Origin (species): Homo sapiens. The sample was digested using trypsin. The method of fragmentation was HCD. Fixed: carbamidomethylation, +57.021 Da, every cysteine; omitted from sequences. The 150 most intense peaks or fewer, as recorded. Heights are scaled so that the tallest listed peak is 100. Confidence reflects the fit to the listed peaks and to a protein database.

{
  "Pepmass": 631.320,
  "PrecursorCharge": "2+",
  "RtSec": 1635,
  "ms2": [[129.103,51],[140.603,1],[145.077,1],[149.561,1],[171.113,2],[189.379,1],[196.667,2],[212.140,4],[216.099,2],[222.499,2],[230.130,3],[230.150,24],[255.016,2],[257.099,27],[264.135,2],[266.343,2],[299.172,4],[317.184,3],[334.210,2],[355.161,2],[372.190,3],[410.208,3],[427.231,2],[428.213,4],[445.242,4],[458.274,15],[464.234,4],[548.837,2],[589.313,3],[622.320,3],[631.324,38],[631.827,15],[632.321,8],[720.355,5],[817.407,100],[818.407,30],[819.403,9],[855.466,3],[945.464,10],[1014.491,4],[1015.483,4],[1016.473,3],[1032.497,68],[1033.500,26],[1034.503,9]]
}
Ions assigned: 212.140 -> b2-H2O+, 216.099 -> int. SQ, 230.150 -> b2+, 299.172 -> b3-H2O+, 317.184 -> b3+, 427.231 -> b4-H2O+, 428.213 -> b4-NH3+, 445.242 -> b4+, 458.274 -> y4+, 464.234 -> y8-H2O++, 589.313 -> y5+, 622.320 -> precursor-H2O++, 631.324 -> precursor++, 631.827 -> precursor++ isotope, 720.355 -> y6+, 817.407 -> y7+, 818.407 -> y7+ isotope, 945.464 -> y8+, 1014.491 -> y9-H2O+, 1015.483 -> y9-NH3+, 1032.497 -> y9+, 1033.500 -> y9+ isotope, 1034.503 -> y9+ 2nd isotope
Peptide: TKSQPMMPVSR - 0.90
Modifications: none; Theoretical neutral mass: 1260.6319 Da; Cleavages seen: 6 of 10; Organism: Homo sapiens